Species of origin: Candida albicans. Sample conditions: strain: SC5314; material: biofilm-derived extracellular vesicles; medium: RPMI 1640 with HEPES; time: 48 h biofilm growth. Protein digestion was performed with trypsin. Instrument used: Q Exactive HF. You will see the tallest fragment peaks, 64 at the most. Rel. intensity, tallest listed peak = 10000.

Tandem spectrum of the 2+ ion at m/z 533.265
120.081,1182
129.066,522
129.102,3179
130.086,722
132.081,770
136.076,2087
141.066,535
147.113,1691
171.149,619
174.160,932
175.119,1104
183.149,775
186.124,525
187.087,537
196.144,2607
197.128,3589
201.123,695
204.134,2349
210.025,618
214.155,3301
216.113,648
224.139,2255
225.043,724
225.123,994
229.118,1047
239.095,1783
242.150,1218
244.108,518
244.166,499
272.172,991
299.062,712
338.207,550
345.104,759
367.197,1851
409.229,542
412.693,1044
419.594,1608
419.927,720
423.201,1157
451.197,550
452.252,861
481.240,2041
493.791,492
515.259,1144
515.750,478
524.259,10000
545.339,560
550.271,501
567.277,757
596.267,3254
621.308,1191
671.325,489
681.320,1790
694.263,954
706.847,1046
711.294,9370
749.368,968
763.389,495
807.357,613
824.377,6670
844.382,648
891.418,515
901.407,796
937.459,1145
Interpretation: QLLDDNYGK
Assignment confidence: firm
PTMs: none
Chemical formula: C46H72N12O17
Calculated monoisotopic mass: 1064.5138 Da
Share of listed intensity explained: 66%
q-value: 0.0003
Measured neutral mass: 1064.515 Da
Residues the ladder does not order: none
Peaks accounted for: y1 = 147.113, y2 = 204.134, y3 = 367.197, y4 = 481.240, y5 = 596.267, y6 = 711.294, y7 = 824.377, y7(2+) = 412.693, y8 = 937.459, b2 = 242.150, y1-H2O = 129.102, y1-NH3 = 130.086, y2-H2O = 186.124, y6-NH3 = 694.263, y7-NH3 = 807.357, b2-H2O = 224.139, b2-NH3 = 225.123, b3-NH3 = 338.207, b4-H2O = 452.252, b5-H2O = 567.277, b6-H2O = 681.320, b7-H2O = 844.382, b8-H2O = 901.407, a2 = 214.155, prec-H2O(2+) = 524.259, int. LD-CO = 201.123, int. LD = 229.118, int. DDN = 345.104, imm. Y = 136.076